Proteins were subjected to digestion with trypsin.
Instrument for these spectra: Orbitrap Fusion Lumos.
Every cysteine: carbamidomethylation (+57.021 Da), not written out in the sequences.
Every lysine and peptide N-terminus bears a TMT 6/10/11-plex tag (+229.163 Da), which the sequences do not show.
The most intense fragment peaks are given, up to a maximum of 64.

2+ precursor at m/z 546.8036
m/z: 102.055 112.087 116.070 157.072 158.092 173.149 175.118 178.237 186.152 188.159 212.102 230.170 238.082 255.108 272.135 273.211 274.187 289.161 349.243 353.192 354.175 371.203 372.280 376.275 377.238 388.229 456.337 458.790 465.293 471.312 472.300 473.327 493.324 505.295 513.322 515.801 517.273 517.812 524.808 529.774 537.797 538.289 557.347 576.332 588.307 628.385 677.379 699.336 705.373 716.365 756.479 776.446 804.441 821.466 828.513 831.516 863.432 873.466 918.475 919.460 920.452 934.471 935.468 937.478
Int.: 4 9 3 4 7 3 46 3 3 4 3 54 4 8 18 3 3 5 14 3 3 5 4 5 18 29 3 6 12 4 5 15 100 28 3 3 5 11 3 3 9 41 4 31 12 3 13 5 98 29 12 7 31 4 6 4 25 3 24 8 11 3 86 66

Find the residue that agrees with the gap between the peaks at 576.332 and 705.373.
Gap: 129.041 | Match: glutamate (E) | Residue mass: 129.043

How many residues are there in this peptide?
Number of residues: 7.

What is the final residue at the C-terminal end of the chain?
Arginine, R.

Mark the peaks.
705.37: b_4
230.17: tag ion
175.12: y_1
538.29: precursor-NH3²⁺
804.44: b_5
576.33: b_3
716.37: y_6
388.23: y_3
505.30: b_2
272.14: y_2-NH3
377.24: b_1
349.24: a_1
677.38: a_4
588.31: y_5
112.09: imm. R-NH3
537.80: precursor-H2O²⁺
158.09: y_1-NH3
776.45: a_5
289.16: y_2
699.34: y_6-NH3
517.27: y_4
371.20: y_3-NH3
102.06: imm. E

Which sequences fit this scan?
  FQAEVNR	very strong, 99%